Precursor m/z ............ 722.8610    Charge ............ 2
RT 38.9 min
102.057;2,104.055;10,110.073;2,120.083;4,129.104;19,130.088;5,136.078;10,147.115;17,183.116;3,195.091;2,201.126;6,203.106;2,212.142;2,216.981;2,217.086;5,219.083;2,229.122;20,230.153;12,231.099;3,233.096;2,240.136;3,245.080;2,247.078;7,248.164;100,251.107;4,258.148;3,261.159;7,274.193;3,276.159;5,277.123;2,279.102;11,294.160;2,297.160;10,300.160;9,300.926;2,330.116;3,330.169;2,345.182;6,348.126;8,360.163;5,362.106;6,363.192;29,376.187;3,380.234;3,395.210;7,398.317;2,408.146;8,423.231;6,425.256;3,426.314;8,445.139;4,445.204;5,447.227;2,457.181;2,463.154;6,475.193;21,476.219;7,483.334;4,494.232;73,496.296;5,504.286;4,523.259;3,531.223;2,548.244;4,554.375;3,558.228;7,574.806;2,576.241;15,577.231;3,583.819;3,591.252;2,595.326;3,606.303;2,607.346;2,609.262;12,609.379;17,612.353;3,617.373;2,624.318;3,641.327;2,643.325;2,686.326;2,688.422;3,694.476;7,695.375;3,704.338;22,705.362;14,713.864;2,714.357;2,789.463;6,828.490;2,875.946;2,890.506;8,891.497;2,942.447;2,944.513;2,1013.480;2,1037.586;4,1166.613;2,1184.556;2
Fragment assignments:
y1	147.115
y2	261.159
y3	376.187
y4	504.286
y5	617.373
y7	789.463
y8	890.506
y9	1037.586
y10	1166.613
y10++	583.819
y11++	641.327
b2	279.102
b3	408.146
b10	1184.556
y1-H2O	129.104
y1-NH3	130.088
y10-H2O++	574.806
a2	251.107
precursor-H2O++	713.864
precursor-NH3++	714.357
immonium E	102.057
immonium F	120.083
immonium Y	136.078
Putative peptide: YDEFTTALKDNK
Conf.: 0.90
Alternative assignments: none found
Modified residues: none
Chemical formula: C64H97N15O23
Matched intensity: 18%
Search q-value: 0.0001
Protein's organism: Brochothrix thermosphacta
Precursor neutral mass: 1443.707 Da
Order not fixed by the main ion series: T6-A7

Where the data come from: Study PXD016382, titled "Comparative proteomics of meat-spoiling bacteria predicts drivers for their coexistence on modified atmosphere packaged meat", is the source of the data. Proteolytic enzyme: trypsin. Which instrument and fragmentation? Q Exactive HF-X and HCD.